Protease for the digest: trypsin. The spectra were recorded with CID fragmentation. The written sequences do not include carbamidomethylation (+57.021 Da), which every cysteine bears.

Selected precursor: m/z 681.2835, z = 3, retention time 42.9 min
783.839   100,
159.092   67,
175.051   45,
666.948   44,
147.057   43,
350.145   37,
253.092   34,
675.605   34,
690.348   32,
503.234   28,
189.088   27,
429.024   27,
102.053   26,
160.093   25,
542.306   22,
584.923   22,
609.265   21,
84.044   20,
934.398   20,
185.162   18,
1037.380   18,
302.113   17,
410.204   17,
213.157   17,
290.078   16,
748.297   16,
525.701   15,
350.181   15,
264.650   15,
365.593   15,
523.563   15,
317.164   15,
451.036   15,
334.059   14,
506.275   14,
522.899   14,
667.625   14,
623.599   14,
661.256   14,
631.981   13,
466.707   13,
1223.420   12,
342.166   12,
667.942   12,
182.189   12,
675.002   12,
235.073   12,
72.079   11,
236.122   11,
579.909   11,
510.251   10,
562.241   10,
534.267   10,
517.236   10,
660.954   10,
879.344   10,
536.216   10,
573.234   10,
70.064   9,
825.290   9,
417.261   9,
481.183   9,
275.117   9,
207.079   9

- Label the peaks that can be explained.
  70.064 -> immonium P; 84.044 -> immonium E-H2O; 102.053 -> immonium E; 147.057 -> a1; 159.092 -> immonium W; 175.051 -> b1; 253.092 -> internal HD; 264.650 -> y5-H2O^2; 290.078 -> b2; 302.113 -> internal DW; 317.164 -> y6^2; 350.145 -> internal PHD; 410.204 -> y8^2; 417.261 -> y4; 503.234 -> y10^2; 584.923 -> y16^3; 609.265 -> y12^2; 675.605 -> p-NH3^3; 690.348 -> y7; 783.839 -> y15^2; 825.290 -> b6; 934.398 -> y17^2; 1037.380 -> b8; 1223.420 -> b10

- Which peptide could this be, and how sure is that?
  (carb)-MDWPHDPDGEEGSEGGRK
Confidence: fairly high, 85%